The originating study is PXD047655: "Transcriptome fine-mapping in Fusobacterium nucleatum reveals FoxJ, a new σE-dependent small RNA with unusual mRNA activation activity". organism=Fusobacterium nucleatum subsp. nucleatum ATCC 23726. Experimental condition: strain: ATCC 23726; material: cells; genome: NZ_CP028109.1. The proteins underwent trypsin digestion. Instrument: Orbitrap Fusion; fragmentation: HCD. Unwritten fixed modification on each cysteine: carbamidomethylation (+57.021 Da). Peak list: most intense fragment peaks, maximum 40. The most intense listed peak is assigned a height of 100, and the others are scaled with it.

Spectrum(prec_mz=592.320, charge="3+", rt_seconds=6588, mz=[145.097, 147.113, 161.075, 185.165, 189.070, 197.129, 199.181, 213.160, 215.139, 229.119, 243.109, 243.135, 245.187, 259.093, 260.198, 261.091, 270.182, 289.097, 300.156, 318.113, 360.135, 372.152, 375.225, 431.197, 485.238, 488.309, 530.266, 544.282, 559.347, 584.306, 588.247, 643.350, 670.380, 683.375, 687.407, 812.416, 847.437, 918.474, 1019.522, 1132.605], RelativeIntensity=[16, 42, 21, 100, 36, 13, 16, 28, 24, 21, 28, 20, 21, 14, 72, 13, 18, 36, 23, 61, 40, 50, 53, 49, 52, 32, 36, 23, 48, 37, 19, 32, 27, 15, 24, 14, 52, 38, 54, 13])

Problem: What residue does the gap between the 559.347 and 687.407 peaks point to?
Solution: Observed difference: 128.060. Matching residue: glutamine (Q). Residue mass: 128.059.

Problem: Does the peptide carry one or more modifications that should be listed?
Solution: No, there is none to report.

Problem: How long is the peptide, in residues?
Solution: Residues: 16.

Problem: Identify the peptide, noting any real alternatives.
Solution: VIGMELITACQAIDLK
Confidence: confident

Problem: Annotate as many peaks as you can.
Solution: 147.113 = y1, 161.075 = internal-GM-CO, 185.165 = a2, 189.070 = internal-GM, 197.129 = internal-IT-H2O, 213.160 = b2, 215.139 = internal-IT, 229.119 = internal-ID, 243.135 = internal-EL, 260.198 = y2, 261.091 = internal-ME, 270.182 = b3, 289.097 = internal-CQ, 300.156 = internal-AID, 318.113 = internal-GME, 360.135 = internal-ACQ, 375.225 = y3, 431.197 = internal-IGME, 488.309 = y4, 530.266 = b5, 559.347 = y5, 643.350 = b6, 670.380 = y6-NH3, 687.407 = y6, 847.437 = y7, 918.474 = y8, 1019.522 = y9, 1132.605 = y10

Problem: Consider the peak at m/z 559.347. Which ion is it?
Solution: m/z 559.347: y5, the last 5 residues (AIDLK), charge 1+.

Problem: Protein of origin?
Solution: Histidine ammonia-lyase 1 (hutH1, Q8RFC2), residues 442 to 457.

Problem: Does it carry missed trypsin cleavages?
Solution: Zero.